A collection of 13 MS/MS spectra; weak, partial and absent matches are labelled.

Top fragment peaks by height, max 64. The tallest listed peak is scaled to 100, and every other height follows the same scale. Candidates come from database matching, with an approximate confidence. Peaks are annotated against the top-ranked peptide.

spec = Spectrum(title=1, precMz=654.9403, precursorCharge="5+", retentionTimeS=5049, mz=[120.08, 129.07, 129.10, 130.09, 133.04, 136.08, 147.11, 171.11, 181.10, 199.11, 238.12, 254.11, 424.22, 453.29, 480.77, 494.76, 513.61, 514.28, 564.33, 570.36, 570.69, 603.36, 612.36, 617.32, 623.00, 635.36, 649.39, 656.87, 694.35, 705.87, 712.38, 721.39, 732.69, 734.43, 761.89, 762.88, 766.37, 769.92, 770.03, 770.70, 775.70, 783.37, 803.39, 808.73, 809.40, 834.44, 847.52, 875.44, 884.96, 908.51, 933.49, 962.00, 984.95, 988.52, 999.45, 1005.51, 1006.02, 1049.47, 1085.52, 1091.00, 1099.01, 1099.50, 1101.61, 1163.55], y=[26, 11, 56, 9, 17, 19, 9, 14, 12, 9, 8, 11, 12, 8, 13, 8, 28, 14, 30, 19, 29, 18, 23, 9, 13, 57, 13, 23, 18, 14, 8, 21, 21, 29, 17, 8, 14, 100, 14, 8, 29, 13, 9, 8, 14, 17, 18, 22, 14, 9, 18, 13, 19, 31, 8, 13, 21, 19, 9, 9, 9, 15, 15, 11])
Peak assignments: {"y1": 147.11, "y7++": 453.29, "y10++": 656.87, "y11++": 721.39, "y12++": 769.92, "y12+++": 513.61, "y13++": 834.44, "y14++": 884.96, "y15++": 933.49, "y16++": 962.00, "y17++": 1005.51, "y18++": 1085.52, "b2": 129.07, "b8": 712.38, "b9": 875.44, "b10": 988.52, "b10++": 494.76, "b11": 1101.61, "y1-H2O": 129.10, "y1-NH3": 130.09, "b14-H2O++": 694.35, "Imm-F": 120.08, "Imm-C(cam)": 133.04, "Imm-Y": 136.08, "y17++ isotope": 1006.02}
Best match: AGAEGRGLYLIC(cam)SGPTEPEMFELRVHRPK 90%

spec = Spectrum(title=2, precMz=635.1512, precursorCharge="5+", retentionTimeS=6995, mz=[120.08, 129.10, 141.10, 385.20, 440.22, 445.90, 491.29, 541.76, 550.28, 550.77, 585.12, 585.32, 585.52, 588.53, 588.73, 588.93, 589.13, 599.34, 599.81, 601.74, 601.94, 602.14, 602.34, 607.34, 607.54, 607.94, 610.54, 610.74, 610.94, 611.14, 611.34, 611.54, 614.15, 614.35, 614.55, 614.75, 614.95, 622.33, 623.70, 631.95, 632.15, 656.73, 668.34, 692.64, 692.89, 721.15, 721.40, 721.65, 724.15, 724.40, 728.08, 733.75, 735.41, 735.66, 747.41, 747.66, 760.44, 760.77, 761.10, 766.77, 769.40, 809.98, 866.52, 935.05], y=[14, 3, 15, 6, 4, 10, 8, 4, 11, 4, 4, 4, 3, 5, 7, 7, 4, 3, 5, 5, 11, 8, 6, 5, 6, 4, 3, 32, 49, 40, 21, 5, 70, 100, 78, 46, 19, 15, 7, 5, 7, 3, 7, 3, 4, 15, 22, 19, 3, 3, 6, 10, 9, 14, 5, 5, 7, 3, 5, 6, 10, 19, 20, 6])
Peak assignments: no ion series assigned
Best match: no peptide assigned

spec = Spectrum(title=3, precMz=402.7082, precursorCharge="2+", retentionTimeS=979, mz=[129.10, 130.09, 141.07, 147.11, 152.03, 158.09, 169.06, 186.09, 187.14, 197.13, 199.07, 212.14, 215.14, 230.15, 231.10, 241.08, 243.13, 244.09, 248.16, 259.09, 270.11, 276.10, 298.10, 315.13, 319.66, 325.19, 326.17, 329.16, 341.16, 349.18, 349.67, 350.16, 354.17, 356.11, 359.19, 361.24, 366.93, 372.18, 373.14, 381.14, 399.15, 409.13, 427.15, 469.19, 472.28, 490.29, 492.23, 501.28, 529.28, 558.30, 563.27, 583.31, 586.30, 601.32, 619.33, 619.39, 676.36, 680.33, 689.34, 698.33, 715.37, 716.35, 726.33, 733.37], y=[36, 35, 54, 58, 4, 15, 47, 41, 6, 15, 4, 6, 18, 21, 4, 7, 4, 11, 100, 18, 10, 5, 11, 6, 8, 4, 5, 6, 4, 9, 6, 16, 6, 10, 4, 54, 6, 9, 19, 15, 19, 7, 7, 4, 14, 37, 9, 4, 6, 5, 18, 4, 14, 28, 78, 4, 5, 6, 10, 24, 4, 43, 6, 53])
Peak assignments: {"y1": 147.11, "y2": 248.16, "y3": 361.24, "y4": 490.29, "y5": 619.33, "y6": 733.37, "b2": 186.09, "b3": 315.13, "y1-H2O": 129.10, "y1-NH3": 130.09, "y2-H2O": 230.15, "y4-H2O": 472.28, "y5-H2O": 601.32, "y6-NH3": 716.35, "b2-NH3": 169.06, "b3-NH3": 298.10, "b4-NH3": 427.15, "a2": 158.09, "internal-LT-CO": 187.14, "internal-LT-H2O": 197.13, "internal-LT": 215.14, "internal-EE-CO": 231.10, "internal-EE-H2O": 241.08, "internal-EL": 243.13, "internal-NE": 244.09, "internal-EE": 259.09, "internal-EEL-H2O": 354.17, "internal-EEL": 372.18, "internal-NEE": 373.14}
Best match: ANEELTK 98%

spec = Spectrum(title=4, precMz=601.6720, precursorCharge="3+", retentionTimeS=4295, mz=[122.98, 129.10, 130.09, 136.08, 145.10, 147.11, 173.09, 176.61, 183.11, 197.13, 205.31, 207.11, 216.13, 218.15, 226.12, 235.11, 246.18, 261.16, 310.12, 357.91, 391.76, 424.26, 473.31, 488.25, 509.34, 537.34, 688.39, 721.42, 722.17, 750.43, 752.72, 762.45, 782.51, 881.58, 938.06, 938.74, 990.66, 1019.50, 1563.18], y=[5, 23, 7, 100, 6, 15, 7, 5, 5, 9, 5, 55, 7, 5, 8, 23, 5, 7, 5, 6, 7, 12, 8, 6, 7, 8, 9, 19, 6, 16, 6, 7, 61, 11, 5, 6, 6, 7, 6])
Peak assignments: {"y1": 147.11, "y2": 246.18, "y4": 473.31, "y7": 782.51, "y7++": 391.76, "y8": 881.58, "b2": 235.11, "y1-H2O": 129.10, "y1-NH3": 130.09, "a2": 207.11, "internal-AT-CO": 145.10, "internal-AT": 173.09, "internal-VP": 197.13, "internal-PVIN": 424.26, "internal-PVINI": 537.34, "Imm-Y": 136.08}
Best match: YATATDGK(gg)VPVINIVK 90%

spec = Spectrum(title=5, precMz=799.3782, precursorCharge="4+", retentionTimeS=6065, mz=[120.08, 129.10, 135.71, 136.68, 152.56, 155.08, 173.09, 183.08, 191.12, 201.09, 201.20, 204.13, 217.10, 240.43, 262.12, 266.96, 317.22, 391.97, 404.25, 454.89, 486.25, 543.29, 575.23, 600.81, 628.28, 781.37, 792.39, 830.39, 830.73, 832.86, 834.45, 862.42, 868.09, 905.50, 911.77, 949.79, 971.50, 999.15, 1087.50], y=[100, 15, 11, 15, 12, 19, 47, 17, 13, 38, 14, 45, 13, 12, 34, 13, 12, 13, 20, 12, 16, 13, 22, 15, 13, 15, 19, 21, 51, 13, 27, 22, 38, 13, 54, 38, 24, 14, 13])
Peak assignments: {"y2": 204.13, "y3": 317.22, "y4": 404.25, "y8": 834.45, "y9": 971.50, "y9++": 486.25, "y22+++": 830.39, "y23+++": 868.09, "y24+++": 911.77, "y25+++": 949.79, "b2": 201.09, "y1-H2O": 129.10, "b2-H2O": 183.08, "b5-H2O": 575.23, "a2": 173.09, "internal-FN": 262.12, "Imm-F": 120.08, "y22+++ isotope": 830.73}
Best match: EAFNMIDQNRDGFVDKDDLHDMLASLGK 90%

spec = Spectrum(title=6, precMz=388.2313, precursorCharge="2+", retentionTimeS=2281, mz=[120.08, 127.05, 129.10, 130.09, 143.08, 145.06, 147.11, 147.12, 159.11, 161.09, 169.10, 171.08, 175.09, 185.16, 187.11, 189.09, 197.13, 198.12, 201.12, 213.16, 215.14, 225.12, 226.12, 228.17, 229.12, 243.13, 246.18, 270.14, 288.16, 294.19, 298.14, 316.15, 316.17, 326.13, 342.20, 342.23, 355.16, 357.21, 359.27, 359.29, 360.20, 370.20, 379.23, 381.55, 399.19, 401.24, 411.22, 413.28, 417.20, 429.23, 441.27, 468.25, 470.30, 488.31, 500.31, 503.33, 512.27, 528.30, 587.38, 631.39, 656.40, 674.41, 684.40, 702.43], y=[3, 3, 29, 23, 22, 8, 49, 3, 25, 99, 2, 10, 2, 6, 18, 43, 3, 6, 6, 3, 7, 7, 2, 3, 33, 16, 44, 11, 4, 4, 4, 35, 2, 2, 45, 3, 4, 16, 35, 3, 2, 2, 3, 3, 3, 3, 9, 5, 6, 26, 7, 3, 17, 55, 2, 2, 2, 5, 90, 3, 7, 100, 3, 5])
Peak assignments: {"y1": 147.11, "y2": 246.18, "y3": 359.27, "y4": 488.31, "y5": 587.38, "y5++": 294.19, "y6": 674.41, "b2": 189.09, "b3": 288.16, "b4": 417.20, "y1-H2O": 129.10, "y1-NH3": 130.09, "y2-H2O": 228.17, "y4-H2O": 470.30, "y6-H2O": 656.40, "b2-H2O": 171.08, "b3-H2O": 270.14, "b4-H2O": 399.19, "b5-H2O": 512.27, "a2": 161.09, "prec-H2O++": 379.23, "internal-SV-CO": 159.11, "internal-SV-H2O": 169.10, "internal-LV-CO": 185.16, "internal-SV": 187.11, "internal-VE-CO": 201.12, "internal-LV": 213.16, "internal-EL-CO": 215.14, "internal-EL-H2O": 225.12, "internal-VE": 229.12, "internal-EL": 243.13, "internal-SVE-H2O": 298.14, "internal-SVE": 316.15, "internal-VEL": 342.20, "internal-SVEL": 429.23, "internal-VELV": 441.27}
Best match: TSVELVK 95%

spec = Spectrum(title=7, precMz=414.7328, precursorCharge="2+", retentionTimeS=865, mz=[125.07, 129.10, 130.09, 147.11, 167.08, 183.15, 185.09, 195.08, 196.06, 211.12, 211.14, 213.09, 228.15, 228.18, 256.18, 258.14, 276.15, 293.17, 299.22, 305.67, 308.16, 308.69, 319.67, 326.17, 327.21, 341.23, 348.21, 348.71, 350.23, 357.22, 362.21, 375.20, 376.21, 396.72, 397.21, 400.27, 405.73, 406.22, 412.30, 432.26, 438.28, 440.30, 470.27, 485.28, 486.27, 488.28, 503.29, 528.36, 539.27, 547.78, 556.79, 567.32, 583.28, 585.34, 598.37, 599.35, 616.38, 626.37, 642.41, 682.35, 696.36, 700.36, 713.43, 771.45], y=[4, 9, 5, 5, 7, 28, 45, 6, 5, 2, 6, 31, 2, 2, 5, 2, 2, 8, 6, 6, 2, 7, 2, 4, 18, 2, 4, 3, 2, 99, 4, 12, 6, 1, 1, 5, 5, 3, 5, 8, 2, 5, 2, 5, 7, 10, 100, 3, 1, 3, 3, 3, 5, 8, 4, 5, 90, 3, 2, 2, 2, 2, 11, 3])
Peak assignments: {"y1": 147.11, "y2": 276.15, "y3": 432.26, "y4": 503.29, "y5": 616.38, "y5++": 308.69, "y6": 713.43, "y6++": 357.22, "b2": 213.09, "b3": 326.17, "b6": 682.35, "y1-H2O": 129.10, "y1-NH3": 130.09, "y2-H2O": 258.14, "y4-H2O": 485.28, "y4-NH3": 486.27, "y5-H2O": 598.37, "y5-NH3": 599.35, "y6-H2O++": 348.21, "y6-NH3++": 348.71, "b2-H2O": 195.08, "b3-H2O": 308.16, "a2": 185.09, "prec-H2O++": 405.73, "prec-NH3++": 406.22, "internal-PI-CO": 183.15, "internal-PI": 211.14, "internal-AR": 228.15, "internal-IAR": 341.23, "internal-PIAR": 438.28, "internal-IARE": 470.27, "internal-PIARE": 567.32}
Best match: DPIAREK 95%

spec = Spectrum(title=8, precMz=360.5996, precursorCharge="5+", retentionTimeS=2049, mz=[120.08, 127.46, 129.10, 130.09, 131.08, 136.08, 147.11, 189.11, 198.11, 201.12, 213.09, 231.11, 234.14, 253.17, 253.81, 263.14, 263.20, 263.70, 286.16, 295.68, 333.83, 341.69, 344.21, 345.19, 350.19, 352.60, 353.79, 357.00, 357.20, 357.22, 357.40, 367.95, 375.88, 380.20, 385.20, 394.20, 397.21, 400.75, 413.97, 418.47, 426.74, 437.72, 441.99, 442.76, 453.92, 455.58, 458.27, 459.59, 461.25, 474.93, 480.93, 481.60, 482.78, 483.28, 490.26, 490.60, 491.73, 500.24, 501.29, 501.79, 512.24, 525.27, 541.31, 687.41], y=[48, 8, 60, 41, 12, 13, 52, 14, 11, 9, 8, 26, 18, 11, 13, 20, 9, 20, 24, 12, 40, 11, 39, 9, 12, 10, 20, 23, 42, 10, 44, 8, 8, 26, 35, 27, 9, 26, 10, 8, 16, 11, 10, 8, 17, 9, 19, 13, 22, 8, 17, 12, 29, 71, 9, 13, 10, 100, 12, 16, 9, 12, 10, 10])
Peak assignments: {"y1": 147.11, "y2": 234.14, "y6": 687.41, "y6++": 344.21, "y7++": 400.75, "y8++": 458.27, "b6++": 394.20, "b6+++": 263.14, "b8++": 500.24, "b8+++": 333.83, "b11+++": 461.25, "b12+++": 490.26, "y1-H2O": 129.10, "y1-NH3": 130.09, "b6-H2O++": 385.20, "b8-NH3++": 491.73, "prec-H2O^5": 357.00, "prec-NH3^5": 357.20, "internal-PD": 213.09, "internal-LRS": 357.22, "Imm-Y": 136.08, "prec-NH3^5 isotope": 357.40, "b12+++ isotope": 490.60}
Best match: HRSRYSPDLLRSPSK 90%

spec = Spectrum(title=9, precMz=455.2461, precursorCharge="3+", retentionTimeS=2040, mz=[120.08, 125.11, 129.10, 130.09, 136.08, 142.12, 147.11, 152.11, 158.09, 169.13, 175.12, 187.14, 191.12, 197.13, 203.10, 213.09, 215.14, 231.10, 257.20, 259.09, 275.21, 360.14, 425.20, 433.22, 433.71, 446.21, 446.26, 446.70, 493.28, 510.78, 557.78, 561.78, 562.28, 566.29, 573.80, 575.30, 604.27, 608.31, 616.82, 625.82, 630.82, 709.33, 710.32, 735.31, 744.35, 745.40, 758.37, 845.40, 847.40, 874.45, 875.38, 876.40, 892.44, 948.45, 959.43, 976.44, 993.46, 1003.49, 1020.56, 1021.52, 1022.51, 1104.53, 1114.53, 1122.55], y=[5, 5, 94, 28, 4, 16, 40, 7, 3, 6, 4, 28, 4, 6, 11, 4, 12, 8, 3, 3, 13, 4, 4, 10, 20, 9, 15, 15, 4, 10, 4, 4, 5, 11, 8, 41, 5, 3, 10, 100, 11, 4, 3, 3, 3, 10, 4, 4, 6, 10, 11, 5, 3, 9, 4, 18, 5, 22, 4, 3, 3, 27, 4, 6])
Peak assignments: {"y1": 147.11, "y2": 275.21, "y4": 493.28, "y7++": 446.26, "y8++": 510.78, "y9++": 575.30, "y10++": 625.82, "b2": 215.14, "y1-H2O": 129.10, "y1-NH3": 130.09, "y2-H2O": 257.20, "y9-H2O++": 566.29, "y10-H2O++": 616.82, "b2-H2O": 197.13, "a2": 187.14, "internal-TE-CO": 203.10, "internal-TE-H2O": 213.09, "internal-TE": 231.10, "internal-EE": 259.09, "internal-TEE": 360.14}
Best match: LTEELRESMKK 99%

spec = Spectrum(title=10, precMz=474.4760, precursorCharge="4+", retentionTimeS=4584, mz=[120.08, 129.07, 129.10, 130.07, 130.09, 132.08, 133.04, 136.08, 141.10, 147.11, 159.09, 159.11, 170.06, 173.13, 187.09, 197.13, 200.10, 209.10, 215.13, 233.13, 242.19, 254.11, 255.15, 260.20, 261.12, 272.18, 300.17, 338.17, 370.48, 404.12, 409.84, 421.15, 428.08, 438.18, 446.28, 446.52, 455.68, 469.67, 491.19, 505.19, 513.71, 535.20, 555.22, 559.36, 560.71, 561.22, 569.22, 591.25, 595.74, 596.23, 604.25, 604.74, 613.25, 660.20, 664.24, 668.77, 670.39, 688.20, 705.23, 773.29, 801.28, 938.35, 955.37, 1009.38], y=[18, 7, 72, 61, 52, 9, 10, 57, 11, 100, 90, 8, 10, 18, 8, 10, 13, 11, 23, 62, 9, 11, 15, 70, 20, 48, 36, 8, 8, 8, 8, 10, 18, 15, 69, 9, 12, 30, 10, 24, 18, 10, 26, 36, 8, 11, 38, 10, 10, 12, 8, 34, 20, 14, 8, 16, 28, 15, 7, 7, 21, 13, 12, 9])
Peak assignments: no ion series assigned
Best match: none found

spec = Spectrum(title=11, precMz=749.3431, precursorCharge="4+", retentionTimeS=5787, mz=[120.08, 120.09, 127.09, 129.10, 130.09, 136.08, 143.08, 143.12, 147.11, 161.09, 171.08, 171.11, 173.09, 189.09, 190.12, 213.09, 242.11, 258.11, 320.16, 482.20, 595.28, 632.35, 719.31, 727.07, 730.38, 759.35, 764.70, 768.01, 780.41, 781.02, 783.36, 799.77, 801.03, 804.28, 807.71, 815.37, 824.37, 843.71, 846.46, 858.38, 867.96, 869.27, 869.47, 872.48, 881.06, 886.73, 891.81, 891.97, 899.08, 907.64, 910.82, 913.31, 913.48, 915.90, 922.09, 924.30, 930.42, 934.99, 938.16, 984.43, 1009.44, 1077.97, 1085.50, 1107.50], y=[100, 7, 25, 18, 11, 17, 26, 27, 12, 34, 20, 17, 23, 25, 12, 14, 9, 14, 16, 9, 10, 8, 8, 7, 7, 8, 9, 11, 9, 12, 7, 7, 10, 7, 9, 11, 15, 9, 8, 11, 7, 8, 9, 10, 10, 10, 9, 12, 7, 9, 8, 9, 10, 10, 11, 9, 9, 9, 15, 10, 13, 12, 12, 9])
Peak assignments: no ion series assigned
Best match: unidentified

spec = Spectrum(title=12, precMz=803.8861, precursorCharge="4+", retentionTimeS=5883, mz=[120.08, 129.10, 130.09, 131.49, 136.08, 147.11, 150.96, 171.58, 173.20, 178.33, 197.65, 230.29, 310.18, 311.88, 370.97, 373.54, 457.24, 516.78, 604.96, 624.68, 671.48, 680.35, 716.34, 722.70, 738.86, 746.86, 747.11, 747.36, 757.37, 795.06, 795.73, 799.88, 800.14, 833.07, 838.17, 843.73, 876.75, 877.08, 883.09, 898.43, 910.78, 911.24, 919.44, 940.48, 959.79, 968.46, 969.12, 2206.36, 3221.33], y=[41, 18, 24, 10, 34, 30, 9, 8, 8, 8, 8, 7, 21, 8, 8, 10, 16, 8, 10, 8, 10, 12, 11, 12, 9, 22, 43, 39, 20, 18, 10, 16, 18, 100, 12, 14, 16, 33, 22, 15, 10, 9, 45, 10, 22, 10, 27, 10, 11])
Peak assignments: no ion series assigned
Best match: not identified

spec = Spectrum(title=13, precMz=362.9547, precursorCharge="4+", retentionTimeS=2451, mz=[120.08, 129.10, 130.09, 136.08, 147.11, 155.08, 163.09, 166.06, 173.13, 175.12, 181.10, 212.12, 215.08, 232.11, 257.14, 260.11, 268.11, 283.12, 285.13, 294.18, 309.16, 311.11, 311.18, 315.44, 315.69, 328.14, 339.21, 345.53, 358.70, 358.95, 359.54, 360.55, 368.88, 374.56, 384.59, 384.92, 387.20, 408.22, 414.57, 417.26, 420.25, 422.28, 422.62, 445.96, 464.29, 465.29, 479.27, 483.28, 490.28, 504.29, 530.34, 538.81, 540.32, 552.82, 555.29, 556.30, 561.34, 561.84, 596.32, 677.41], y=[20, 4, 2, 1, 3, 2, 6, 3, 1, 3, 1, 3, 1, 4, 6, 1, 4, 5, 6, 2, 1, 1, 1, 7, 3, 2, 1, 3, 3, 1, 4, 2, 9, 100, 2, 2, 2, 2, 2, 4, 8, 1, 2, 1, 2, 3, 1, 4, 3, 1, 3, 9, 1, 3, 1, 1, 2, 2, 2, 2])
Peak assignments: no ion series assigned
Best match: unknown

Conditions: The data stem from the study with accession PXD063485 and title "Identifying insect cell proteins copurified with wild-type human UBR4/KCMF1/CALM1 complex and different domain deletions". Sample origin: Trichoplusia ni. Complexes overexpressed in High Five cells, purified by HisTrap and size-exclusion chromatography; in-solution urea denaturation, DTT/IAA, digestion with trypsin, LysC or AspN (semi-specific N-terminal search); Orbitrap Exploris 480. The sample: strain: High Five cells; material: purified recombinant human UBR4/KCMF1/CALM1 complex with copurified insect proteins; extract: HisTrap affinity and size-exclusion purification. Proteins were digested with trypsin. Which instrument and fragmentation? Orbitrap Exploris 480 and HCD.